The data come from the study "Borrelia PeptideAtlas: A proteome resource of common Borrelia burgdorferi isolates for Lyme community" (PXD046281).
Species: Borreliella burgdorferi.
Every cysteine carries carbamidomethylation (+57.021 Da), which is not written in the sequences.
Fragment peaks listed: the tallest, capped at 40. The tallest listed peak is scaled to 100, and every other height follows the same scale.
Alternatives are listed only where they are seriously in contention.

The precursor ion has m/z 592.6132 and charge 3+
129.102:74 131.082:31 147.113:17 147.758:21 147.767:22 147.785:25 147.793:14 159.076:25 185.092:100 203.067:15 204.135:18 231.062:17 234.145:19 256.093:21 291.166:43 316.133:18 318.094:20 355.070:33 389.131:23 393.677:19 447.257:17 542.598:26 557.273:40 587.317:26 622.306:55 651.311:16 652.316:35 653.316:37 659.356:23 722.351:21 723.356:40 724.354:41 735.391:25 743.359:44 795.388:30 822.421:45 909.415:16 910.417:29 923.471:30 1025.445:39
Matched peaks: -
Match: unassigned
Measured neutral mass: 1774.818 Da